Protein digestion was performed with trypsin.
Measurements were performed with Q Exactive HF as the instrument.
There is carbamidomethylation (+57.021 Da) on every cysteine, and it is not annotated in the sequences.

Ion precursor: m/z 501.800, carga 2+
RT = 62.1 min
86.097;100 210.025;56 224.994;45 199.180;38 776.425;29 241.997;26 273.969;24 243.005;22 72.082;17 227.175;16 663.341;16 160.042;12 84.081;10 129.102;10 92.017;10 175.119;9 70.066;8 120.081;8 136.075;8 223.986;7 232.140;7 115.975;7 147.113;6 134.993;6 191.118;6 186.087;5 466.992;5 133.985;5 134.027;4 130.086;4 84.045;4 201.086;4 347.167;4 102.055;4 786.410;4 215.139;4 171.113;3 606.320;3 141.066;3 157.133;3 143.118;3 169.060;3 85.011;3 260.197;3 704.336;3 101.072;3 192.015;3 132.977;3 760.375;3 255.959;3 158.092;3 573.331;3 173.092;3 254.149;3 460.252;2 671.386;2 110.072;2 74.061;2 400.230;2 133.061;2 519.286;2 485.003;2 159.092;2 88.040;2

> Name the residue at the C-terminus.
R (arginine).

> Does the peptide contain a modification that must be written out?
Nope.

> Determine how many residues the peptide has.
10 amino acid residues.

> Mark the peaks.
175.119 y1; 519.286 y5; 606.320 y6; 663.341 y7; 776.425 y8; 227.175 b2; 158.092 y1-NH3; 199.180 a2; 72.082 Imm-V; 86.097 Imm-L/I

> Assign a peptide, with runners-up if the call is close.
IILGSSSVAR 0.99

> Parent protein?
Maf-like protein (LOC100792444, K7MNV4), residues 8 to 17 (other genes whose proteins hold it: 1).

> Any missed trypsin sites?
None were missed.